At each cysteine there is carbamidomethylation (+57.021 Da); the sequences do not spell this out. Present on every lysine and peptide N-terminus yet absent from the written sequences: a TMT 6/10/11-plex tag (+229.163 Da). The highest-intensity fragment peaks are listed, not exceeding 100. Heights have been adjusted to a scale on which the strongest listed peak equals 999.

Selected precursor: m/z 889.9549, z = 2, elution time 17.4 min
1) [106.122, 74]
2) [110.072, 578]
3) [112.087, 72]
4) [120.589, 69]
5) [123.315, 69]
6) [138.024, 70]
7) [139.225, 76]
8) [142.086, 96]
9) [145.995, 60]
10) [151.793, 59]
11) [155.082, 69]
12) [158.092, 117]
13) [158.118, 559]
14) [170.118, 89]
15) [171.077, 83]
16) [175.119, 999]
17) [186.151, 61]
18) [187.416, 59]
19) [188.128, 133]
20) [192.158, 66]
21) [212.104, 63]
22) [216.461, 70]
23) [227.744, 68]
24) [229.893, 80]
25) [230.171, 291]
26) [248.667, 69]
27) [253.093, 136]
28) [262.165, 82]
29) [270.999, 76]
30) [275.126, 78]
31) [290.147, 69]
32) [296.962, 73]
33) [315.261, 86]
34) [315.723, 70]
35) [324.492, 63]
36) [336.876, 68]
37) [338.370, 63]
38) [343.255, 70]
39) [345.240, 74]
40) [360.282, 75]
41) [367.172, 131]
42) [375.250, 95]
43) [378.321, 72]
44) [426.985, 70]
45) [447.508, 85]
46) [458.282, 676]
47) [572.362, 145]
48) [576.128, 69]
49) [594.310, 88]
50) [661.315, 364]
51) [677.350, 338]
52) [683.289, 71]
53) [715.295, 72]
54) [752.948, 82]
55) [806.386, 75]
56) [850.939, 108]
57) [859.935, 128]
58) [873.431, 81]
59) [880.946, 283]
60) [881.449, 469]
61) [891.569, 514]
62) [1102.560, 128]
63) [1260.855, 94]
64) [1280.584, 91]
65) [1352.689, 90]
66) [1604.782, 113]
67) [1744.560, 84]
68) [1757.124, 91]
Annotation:
ion	m/z
y1	175.12
y2	290.15
y5	677.35
y6	806.39
y10 2+	661.32
b1	343.26
b2	458.28
b7	1102.56
b9	1352.69
b11	1604.78
y1-NH3	158.09
a1	315.26
precursor-H2O 2+	880.95
precursor-NH3 2+	881.45
internal-HD	253.09
internal-HH	275.13
imm H	110.07
imm R-NH3	112.09
tag ion	230.17
Likeliest peptide: LDRETEELHHDR
Est. probability: 0.98
Lower-ranked matches: none in contention
Chemical formula: C71[13C]4H120N23[15N]O26
Mass error: +2.4 ppm
Bonds covered: 7 of 11
Protein match: Endothelial differentiation-related factor 1 (Edf1, Q9JMG1)
Neutral mass: 1777.895 Da

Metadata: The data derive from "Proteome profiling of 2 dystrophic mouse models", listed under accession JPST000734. The sample material stems from Mus musculus. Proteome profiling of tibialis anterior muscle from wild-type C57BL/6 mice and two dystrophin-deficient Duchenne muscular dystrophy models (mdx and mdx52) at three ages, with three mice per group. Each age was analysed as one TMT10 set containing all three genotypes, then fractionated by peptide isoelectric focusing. Sample conditions: strain: C57BL/6 background; material: tibialis anterior muscle; health: mixed: healthy and Duchenne muscular dystrophy models; time: 16 weeks of age; multiplexed genotypes: wild type, mdx, mdx52 (3 mice each); fraction: IEF fraction 71. Proteins were cut into peptides with trypsin. MS2 spectra: HCD, acquired on Q Exactive.